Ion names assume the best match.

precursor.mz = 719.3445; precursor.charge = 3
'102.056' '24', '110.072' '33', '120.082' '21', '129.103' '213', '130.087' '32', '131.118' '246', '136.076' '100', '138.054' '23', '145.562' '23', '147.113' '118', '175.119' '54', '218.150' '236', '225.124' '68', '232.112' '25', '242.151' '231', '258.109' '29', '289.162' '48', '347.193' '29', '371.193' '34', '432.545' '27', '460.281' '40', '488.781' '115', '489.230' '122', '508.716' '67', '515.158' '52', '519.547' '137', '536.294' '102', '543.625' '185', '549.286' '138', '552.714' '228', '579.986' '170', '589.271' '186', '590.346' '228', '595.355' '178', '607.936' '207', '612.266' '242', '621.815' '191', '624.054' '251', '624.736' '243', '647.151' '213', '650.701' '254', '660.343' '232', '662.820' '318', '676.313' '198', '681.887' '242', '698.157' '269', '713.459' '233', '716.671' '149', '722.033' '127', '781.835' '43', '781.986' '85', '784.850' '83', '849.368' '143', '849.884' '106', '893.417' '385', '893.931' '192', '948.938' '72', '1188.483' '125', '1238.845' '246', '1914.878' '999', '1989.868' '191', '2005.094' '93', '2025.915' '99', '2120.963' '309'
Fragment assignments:
- 1914.88: y16
- 893.42: y15++
- 218.15: y2
- 242.15: b2
- 129.10: y1-H2O
- 147.11: y1
- 2025.92: y17-NH3
- 784.85: b13++
- 948.94: y16-H2O++
- 225.12: b2-NH3
- 460.28: y4
- 371.19: b3
- 110.07: immonium H
- 130.09: y1-NH3
- 347.19: y3
- 102.06: immonium E
Match: LQESTQNHRDETEQIEAK
Probability correct: 90%
Mods: none | Share of listed intensity explained: 27% | Bond coverage: 7 of 17 | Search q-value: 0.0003 | Protein's organism: Trypanosoma brucei | Order not shown by the fragments: L1-Q2, S4-E13

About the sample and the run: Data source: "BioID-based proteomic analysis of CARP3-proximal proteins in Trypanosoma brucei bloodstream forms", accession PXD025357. Taxon: Trypanosoma brucei. Conditions of this sample: material: cells; time: bloodstream form. The peptides result from digestion with trypsin. Acquisition was done on Q Exactive. Charge deconvolution was applied to those fragments whose charge was readable.